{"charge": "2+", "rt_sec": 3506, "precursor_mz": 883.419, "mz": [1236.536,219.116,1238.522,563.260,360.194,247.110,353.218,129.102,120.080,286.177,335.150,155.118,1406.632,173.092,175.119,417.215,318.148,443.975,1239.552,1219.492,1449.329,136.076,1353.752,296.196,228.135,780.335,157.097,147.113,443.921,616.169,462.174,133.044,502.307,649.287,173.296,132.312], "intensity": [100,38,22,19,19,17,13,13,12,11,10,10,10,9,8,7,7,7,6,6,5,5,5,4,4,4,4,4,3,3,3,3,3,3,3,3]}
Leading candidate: M(ox)VIGIPSC(cam)ITDVEC(cam)R (prob. 0.99)
Monoisotopic mass: 1764.8209 Da
Matched intensity: 64%
Bond coverage: 7 of 14
Protein match: Cell shape-determining protein MreB (mreB, A0A0B7GWY9)
Location: 103-117
Neutral mass: 1764.823 Da
Order not shown by the fragments: M1-V2, P6-D11, V12-E13
Fragment matches:
133.044,immonium C(cam)
175.119,y1
219.116,a2
247.110,b2
296.196,b3-CH4SO
335.150,y2
353.218,b4-CH4SO
360.194,b3
417.215,b4
563.260,y4
1219.492,y10-NH3
1236.536,y10
1406.632,y12

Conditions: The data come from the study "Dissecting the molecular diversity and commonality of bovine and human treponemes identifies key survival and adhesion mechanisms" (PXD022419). The sample: material: cell pellet. The digesting enzyme was trypsin. The experiment used Q Exactive as its mass spectrometer.